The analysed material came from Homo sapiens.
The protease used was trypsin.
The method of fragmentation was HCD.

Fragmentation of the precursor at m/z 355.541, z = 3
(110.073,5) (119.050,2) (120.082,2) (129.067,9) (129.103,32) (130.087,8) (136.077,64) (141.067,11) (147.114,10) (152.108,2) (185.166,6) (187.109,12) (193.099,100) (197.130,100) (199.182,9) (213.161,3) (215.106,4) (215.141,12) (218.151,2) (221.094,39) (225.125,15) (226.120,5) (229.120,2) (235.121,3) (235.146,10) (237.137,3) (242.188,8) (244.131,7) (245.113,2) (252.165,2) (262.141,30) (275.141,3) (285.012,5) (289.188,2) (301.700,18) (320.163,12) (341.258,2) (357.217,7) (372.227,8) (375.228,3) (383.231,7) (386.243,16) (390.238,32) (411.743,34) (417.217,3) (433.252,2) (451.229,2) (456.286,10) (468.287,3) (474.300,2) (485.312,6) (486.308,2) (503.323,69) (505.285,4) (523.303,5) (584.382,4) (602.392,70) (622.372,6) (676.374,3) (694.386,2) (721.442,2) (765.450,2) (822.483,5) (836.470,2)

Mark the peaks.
{"y1": 147.11, "y2": 262.14, "y3": 390.24, "y4": 503.32, "y4^2": 252.17, "y5": 602.39, "y5^2": 301.70, "y6": 765.45, "y6^2": 383.23, "y7": 822.48, "y7^2": 411.74, "y8^2": 468.29, "y1-H2O": 129.10, "y1-NH3": 130.09, "y2-H2O": 244.13, "y2-NH3": 245.11, "y3-H2O": 372.23, "y3-NH3^2": 187.11, "y4-H2O": 485.31, "y5-H2O": 584.38, "b2-H2O": 225.13, "a2": 215.14, "internal VL-CO": 185.17, "internal GY-CO": 193.10, "internal VL": 213.16, "internal GY": 221.09, "internal LK": 242.19, "internal GYV": 320.16, "internal VLK": 341.26, "internal LKD": 357.22, "internal VLKD": 456.29, "imm. Y": 136.08}

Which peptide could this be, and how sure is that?
ELGYVLKDK [0.99]

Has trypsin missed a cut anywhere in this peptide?
Missed cleavage count: 1; located after K7.

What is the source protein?
Protein Wnt-7a (WNT7A, O00755), residues 223 to 231.

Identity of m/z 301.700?
m/z 301.700 is labelled y5^2, which refers to the last 5 residues (VLKDK), charge 2+.

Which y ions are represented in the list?
y1, y2, y3, y4, y5, y6, y7 and y8.